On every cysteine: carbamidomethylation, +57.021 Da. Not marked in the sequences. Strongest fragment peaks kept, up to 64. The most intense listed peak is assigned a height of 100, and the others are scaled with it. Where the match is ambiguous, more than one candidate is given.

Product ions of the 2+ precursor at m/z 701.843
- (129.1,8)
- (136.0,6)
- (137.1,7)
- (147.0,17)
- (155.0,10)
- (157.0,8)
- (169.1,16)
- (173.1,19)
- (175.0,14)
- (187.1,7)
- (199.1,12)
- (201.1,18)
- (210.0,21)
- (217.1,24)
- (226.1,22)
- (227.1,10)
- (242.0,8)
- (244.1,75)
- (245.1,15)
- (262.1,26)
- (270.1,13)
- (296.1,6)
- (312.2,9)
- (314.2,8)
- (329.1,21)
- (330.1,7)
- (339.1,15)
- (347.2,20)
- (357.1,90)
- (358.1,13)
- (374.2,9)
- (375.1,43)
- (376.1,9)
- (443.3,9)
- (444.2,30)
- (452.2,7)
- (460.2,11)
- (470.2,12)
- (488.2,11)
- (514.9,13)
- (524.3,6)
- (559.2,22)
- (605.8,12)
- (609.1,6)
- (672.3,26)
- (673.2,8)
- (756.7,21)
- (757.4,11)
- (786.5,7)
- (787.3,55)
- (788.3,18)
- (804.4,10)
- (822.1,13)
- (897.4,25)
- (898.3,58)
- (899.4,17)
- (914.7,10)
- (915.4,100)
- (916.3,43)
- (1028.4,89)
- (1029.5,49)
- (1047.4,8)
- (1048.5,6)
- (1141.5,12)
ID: SSSLIQDLDSSDK[Label:13C(6)15N(2)] (99%)
Modified residues: a heavy SILAC label on K13; Molecular formula: C50[13C]6H95N13[15N]2O26; Theoretical neutral mass: 1401.6715 Da; Bonds covered: 11 of 12; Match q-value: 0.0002; Protein match: Nucleolar protein 58 (NOP58, Q12499); Position in protein: 25-37; Protein's organism: Saccharomyces cerevisiae; Residues whose order the peaks leave open: none
Peak assignments: y1 = 155.0; y2 = 270.1; y3 = 357.1; y4 = 444.2; y5 = 559.2; y6 = 672.3; y7 = 787.3; y8 = 915.4; y9 = 1028.4; y9^2 = 514.9; y10 = 1141.5; b2 = 175.0; b3 = 262.1; b4 = 375.1; b5 = 488.2; y1-H2O = 137.1; y3-H2O = 339.1; y8-H2O = 897.4; y8-NH3 = 898.3; b2-H2O = 157.0; b3-H2O = 244.1; b5-H2O = 470.2; a2 = 147.0; a4 = 347.2; a5 = 460.2; y3+i = 358.1; b4+i = 376.1; y6+i = 673.2; y7+i = 788.3; y8-NH3+i = 899.4; y8+i = 916.3; y9+i = 1029.5

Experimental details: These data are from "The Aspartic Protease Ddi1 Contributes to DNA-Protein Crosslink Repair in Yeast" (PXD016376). Organism(s): Saccharomyces cerevisiae. enzyme=trypsin. The spectra come from Orbitrap Fusion, and fragmentation was by HCD. Fragments were measured at unit resolution, so match them within 0.5 m/z.